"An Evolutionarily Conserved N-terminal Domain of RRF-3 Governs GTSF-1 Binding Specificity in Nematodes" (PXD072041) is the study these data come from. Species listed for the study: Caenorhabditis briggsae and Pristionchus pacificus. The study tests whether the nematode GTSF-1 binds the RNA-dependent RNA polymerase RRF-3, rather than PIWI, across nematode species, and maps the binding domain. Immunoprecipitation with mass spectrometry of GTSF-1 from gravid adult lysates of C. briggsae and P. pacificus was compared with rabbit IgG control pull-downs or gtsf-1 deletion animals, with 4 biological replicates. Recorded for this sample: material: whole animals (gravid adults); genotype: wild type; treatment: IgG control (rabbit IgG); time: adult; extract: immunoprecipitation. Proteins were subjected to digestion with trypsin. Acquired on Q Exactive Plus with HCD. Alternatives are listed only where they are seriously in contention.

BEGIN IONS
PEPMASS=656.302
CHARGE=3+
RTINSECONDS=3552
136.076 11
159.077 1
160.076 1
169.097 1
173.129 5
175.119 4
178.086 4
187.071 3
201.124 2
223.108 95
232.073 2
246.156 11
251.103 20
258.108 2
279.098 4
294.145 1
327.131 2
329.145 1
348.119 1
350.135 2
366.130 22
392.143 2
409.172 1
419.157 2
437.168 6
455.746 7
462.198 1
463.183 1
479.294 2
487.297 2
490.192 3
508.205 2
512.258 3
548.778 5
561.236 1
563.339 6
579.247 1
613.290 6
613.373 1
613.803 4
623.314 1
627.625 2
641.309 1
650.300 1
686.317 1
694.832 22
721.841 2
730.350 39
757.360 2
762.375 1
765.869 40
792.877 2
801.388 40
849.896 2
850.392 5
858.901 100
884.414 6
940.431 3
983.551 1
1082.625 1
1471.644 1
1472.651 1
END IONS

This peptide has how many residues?
The peptide is 17 residues long.

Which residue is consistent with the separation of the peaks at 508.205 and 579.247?
The interval measures 71.042 and matches alanine (A), residue mass 71.037.

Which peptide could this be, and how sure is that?
- SYDAAAYEADRLEHEAR | 0.99

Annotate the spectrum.
y1 +R 175.119; y2 +A 246.156; y4 +HE 512.258; y7²⁺ +RLE 455.746; y9²⁺ +AD 548.778; y11²⁺ +YE 694.832; y12²⁺ +A 730.350; y13²⁺ +A 765.869; y14²⁺ +A 801.388; y15²⁺ +D 858.901; y16²⁺ +Y 940.431; b2 +SY 251.103; b3 +D 366.130; b4 +A 437.168; b5 +A 508.205; b6 +A 579.247; y11-NH3²⁺ 686.317; y12-NH3²⁺ 721.841; y13-NH3²⁺ 757.360; y14-NH3²⁺ 792.877; y15-H2O²⁺ 849.896; y15-NH3²⁺ 850.392; b3-H2O 348.119; b4-H2O 419.157; b5-H2O 490.192; b6-H2O 561.236; a2 223.108; a4 409.172; prec-H2O³⁺ 650.300; int DA-CO 159.077; int DA 187.071; int DAA 258.108; int YD 279.098; int DAAA 329.145; int YDA 350.135; immonium Y 136.076

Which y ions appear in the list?
y1, y2, y4, y7, y9, y11, y12, y13, y14, y15 and y16.